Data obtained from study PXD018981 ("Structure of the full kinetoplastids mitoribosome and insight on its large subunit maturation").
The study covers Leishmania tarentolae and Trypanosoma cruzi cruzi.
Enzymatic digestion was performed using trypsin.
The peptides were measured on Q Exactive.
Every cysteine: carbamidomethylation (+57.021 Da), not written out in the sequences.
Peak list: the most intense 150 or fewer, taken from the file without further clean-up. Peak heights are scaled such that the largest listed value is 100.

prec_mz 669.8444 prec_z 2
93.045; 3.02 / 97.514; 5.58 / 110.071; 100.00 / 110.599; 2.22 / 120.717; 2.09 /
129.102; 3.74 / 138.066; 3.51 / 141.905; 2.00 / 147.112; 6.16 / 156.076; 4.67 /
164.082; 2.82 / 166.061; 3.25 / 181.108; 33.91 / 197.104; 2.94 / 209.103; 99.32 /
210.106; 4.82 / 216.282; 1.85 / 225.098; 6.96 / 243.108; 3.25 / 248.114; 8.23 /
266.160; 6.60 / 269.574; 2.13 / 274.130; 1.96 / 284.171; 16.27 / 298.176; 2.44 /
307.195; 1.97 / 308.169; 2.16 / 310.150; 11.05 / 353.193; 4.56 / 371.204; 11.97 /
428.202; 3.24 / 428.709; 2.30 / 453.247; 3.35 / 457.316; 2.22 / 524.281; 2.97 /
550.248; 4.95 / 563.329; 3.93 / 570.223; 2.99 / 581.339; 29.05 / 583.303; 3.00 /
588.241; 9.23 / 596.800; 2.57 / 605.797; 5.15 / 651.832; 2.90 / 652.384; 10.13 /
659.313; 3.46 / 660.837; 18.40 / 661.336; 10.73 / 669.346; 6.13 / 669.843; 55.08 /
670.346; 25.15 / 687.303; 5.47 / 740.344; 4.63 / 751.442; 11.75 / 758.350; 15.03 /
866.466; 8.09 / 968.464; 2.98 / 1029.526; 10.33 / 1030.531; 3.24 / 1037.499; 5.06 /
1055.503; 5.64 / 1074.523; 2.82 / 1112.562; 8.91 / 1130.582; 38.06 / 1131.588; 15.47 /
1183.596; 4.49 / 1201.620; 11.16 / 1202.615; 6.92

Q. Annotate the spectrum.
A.
y1 +K	147.11
y2 +H	284.17
y3 +S	371.20
y5 +PL	581.34
y6 +A	652.38
y7 +V	751.44
y8 +D	866.47
y9 +Y	1029.53
y10 +T	1130.58
y11 +A	1201.62
b2 +HA	209.10
b3 +T	310.15
b5 +YD	588.24
b6 +V	687.30
b7 +A	758.35
b8^2 +P	428.20
b9 +L	968.46
b10 +S	1055.50
b11^2 +H	596.80
y1-H2O	129.10
y2-H2O	266.16
y3-H2O	353.19
y5-H2O	563.33
y10-H2O	1112.56
y11-H2O	1183.60
b5-H2O	570.22
b7-H2O	740.34
b10-H2O	1037.50
a2	181.11
a6	659.31
p-H2O^2	660.84
p^2	669.84
internal SH-CO	197.10
internal SH	225.10
internal PLS	298.18
imm H	110.07
b2 iso1	210.11
p-H2O^2 iso1	661.34
p^2 iso1	670.35
y9 iso1	1030.53
y10 iso1	1131.59
y11 iso1	1202.62

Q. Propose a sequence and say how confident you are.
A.
- HATYDVAPLSHK - 0.99

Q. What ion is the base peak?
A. The signal at m/z 110.071 corresponds to imm H, namely the immonium ion of histidine.